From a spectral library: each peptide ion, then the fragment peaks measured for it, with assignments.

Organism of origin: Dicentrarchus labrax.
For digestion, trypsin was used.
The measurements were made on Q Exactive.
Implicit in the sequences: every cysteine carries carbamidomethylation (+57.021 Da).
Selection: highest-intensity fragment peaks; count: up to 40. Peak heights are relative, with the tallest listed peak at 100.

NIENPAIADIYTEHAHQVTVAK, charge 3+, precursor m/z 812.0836
169.097 ... 23% (internal PA)
183.113 ... 20%
196.771 ... 8%
200.139 ... 100% (a2)
211.108 ... 9% (b2-NH3)
212.103 ... 9% (internal NP)
218.150 ... 10% (y2)
228.134 ... 42% (b2)
244.093 ... 9% (internal EN)
282.181 ... 10% (internal PAI)
357.177 ... 21% (b3)
367.162 ... 7%
394.173 ... 9%
418.266 ... 22% (y4)
437.610 ... 7%
468.245 ... 25% (internal PAIAD)
503.277 ... 8%
508.240 ... 7%
517.335 ... 9% (y5)
697.434 ... 23%
748.896 ... 7% (y13 2+)
782.450 ... 11% (y7)
824.410 ... 9%
841.928 ... 11% (y15 2+)
890.456 ... 8%
898.470 ... 7% (y16 2+)
982.519 ... 14% (y18 2+)
990.547 ... 10% (y9)
991.553 ... 11% (y9 isotope)
994.638 ... 11%
1104.557 ... 9%
1220.645 ... 15% (y11)
1332.879 ... 7%
1383.705 ... 19% (y12)
1447.707 ... 8%
1496.784 ... 9% (y13)
1497.781 ... 9% (y13 isotope)
1611.799 ... 9% (y14)
1682.849 ... 13% (y15)
2019.087 ... 7%
P(correct): 0.99

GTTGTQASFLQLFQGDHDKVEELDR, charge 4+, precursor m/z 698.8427
201.124 ... 21%
207.113 ... 25%
230.114 ... 49% (internal TQ)
242.114 ... 36% (b3-H2O)
242.150 ... 35% (internal LQ)
286.122 ... 35%
371.211 ... 21%
399.205 ... 29%
403.230 ... 29% (y3)
532.274 ... 47% (y4)
570.786 ... 25% (y9 2+)
622.805 ... 26%
656.812 ... 32% (y11 2+)
661.318 ... 52% (y5)
666.357 ... 58%
712.326 ... 29% (y12-NH3 2+)
712.829 ... 35% (y12-NH3 2+ isotope)
721.338 ... 20%
723.377 ... 25%
736.859 ... 20%
740.912 ... 31%
760.386 ... 31% (y6)
765.424 ... 38%
786.724 ... 19%
793.405 ... 24%
794.373 ... 100% (y13 2+)
815.370 ... 28%
833.379 ... 25% (b9-H2O)
850.916 ... 64% (y14 2+)
888.478 ... 43% (y7)
906.432 ... 68% (y15-NH3 2+)
914.945 ... 33% (y15 2+)
961.542 ... 36%
971.488 ... 26% (y16 2+)
1003.502 ... 30% (y8)
1045.528 ... 23%
1089.038 ... 24%
1140.568 ... 35% (y9)
1143.552 ... 42%
1312.613 ... 34% (y11)
P(correct): 0.99

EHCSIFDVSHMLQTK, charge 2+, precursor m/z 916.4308
129.102 ... 27% (y1-H2O)
139.226 ... 13%
144.579 ... 14%
146.408 ... 12%
147.113 ... 14% (y1)
147.717 ... 11%
149.146 ... 11%
150.420 ... 12%
160.150 ... 13%
163.775 ... 11%
169.844 ... 15%
173.129 ... 13%
203.102 ... 14%
212.276 ... 11%
221.103 ... 22%
227.175 ... 14%
231.097 ... 25%
244.165 ... 29%
249.098 ... 55% (b2-H2O)
267.108 ... 100% (b2)
283.351 ... 13%
292.684 ... 12%
337.365 ... 13%
347.228 ... 12%
360.099 ... 15%
409.128 ... 25% (b3-H2O)
427.140 ... 25% (b3)
489.303 ... 23% (y4)
496.161 ... 30% (b4-H2O)
609.245 ... 19% (b5-H2O)
620.340 ... 19% (y5)
762.249 ... 13%
844.430 ... 36% (y7)
943.503 ... 15% (y8)
1205.598 ... 24% (y10)
1206.598 ... 31% (y10 isotope)
1260.933 ... 17%
1614.407 ... 16%
P(correct): 0.99

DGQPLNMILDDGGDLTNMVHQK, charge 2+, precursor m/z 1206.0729
183.149 ... 44%
190.082 ... 18%
196.765 ... 12%
217.043 ... 12%
258.145 ... 34% (y2-NH3)
259.483 ... 11%
266.125 ... 16% (internal HQ)
275.172 ... 13% (y2)
301.114 ... 21% (b3)
302.817 ... 12%
325.187 ... 82% (internal PLN)
359.174 ... 13% (internal LNM)
398.168 ... 17% (b4)
412.230 ... 52% (y3)
442.735 ... 13%
456.227 ... 59% (internal PLNM)
511.298 ... 18% (y4)
524.289 ... 13%
569.312 ... 23% (internal PLNMI)
580.271 ... 12%
608.268 ... 14% (b6-NH3)
609.271 ... 18%
642.339 ... 15% (y5)
648.681 ... 12%
739.309 ... 28% (b7-NH3)
756.331 ... 31% (b7)
850.751 ... 13%
857.431 ... 23% (y7)
970.516 ... 17% (y8)
1057.018 ... 18%
1142.557 ... 18% (y10)
1199.585 ... 48% (y11)
1314.609 ... 39% (y12)
1429.640 ... 53% (y13)
1542.719 ... 100% (y14)
1638.794 ... 16% (y15-NH3)
1655.805 ... 33% (y15)
1770.863 ... 14%
1786.859 ... 21% (y16)
1901.899 ... 22%
P(correct): 0.99